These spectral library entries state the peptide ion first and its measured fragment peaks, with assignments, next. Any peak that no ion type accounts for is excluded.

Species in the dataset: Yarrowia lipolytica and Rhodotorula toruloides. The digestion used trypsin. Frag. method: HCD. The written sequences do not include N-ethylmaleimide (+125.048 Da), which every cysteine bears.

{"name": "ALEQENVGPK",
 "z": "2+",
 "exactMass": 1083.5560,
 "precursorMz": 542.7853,
 "mz": [129.101, 147.113, 157.133, 185.128, 240.097, 244.165, 258.107, 301.186, 314.170, 442.214, 450.724, 507.267, 514.298, 643.340, 754.377, 771.398, 882.424, 900.440],
 "intensity": [5, 6, 80, 41, 10, 11, 7, 32, 8, 8, 10, 9, 19, 37, 9, 57, 20, 100],
 "ann": ["y1-18", "y1", "a2", "b2", "EQ-18 internal", "y2", "EQ internal", "y3", "b3", "y8-17(2+)", "y8(2+)", "y9(2+)", "y5", "y6", "y7-17", "y7", "y8-18", "y8"]}
Estimated probability: 0.99